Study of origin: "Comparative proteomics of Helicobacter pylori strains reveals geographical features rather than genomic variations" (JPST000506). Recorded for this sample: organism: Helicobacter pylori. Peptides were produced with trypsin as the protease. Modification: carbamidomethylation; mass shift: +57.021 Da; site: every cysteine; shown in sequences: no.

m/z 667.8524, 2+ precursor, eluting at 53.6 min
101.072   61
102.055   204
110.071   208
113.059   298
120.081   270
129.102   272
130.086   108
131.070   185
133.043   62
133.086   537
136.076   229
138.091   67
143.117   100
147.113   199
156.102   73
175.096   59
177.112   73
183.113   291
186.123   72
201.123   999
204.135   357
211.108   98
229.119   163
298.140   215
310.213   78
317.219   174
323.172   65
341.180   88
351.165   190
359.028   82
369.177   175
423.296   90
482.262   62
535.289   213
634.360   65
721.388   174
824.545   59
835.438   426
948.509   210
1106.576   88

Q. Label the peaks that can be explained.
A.
147.11: y1
204.14: y2
317.22: y3
535.29: y5
634.36: y6
721.39: y7
835.44: y8
948.51: y9
1106.58: y11
229.12: b2
129.10: y1-H2O
130.09: y1-NH3
186.12: y2-H2O
211.11: b2-H2O
298.14: b3-H2O
369.18: b4-H2O
482.26: b5-H2O
102.06: a1
201.12: a2

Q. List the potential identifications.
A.
#1 EVSALNSVSMIGK (prob. 99%)

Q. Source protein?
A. Basal-body rod modification protein FlgD (B0X56_06135, A0ABD6QW39, Helicobacter pylori), residues 122 to 134; number of other genes with the same peptide: 3.

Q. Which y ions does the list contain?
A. y1, y2, y3, y5, y6, y7, y8, y9 and y11.

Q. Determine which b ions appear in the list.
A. b2.